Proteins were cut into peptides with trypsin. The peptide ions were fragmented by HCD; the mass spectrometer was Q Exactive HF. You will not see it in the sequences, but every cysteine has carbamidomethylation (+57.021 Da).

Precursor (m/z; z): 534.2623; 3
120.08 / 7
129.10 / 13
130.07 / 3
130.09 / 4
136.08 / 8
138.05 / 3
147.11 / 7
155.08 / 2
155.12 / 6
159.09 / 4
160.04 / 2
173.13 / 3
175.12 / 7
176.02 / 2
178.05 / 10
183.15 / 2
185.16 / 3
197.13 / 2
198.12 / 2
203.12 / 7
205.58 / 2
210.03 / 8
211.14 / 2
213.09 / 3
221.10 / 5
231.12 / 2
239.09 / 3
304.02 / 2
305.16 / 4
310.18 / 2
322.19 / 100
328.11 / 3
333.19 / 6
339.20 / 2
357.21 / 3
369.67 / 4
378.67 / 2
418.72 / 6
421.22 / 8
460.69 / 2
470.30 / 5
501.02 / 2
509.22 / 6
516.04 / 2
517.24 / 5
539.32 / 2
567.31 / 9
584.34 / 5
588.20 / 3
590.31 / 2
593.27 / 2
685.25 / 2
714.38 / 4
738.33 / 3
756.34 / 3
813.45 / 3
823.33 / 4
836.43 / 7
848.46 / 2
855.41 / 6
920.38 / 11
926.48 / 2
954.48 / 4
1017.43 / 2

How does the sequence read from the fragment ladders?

Precursor (3+) at m/z 534.2623: neutral mass 1599.765 Da.

The y series is read from the C-terminus and starts from water plus a proton (19.018):
y1 147.11: +128.09 = K
y2 333.19: +186.08 = W
y4 593.27: +260.08 = a gap that fits E + M (order open)
y6 823.33: +230.06 = possibly D + D
y7 920.38: +97.05 = P
y8 1017.43: +97.05 = P
Remainder from the last y ion to MH+: 583.34 = an open gap

The b-ion series, read from the N-terminus, with a start of 1.007 (one proton):
b 357.21: +356.20 = an open gap
b 470.30: +113.09 = L/I
b 584.34: +114.04 = N

Result: [356.20 Da]LNPP[230.06 Da][260.08 Da]WK, incomplete where a mass is shown. Each L may be isoleucine.

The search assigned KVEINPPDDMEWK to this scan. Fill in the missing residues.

Gap 356.20 -> KVE (356.206)
Gap 230.06 -> DD (230.054)
Gap 260.08 -> ME (260.083)
The whole peptide comes to 1599.760 Da, against 1599.765 measured.

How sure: confident, 99%
Annotated peaks: 129.10 [y1-18]; 920.38 [y7]; 567.31 [b5-17]; 147.11 [y1]; 509.22 [y8(2+)]; 333.19 [y2]; 584.34 [b5]; 470.30 [b4]; 159.09 [imm(W)]; 130.09 [y1-17]; 823.33 [y6]; 357.21 [b3]; 328.11 [internal PDD]; 588.20 [internal PDDME]; 685.25 [internal PPDDME]; 211.14 [b2-17]; 593.27 [y4]; 1017.43 [y8]; 339.20 [b3-18]; 460.69 [y7(2+)]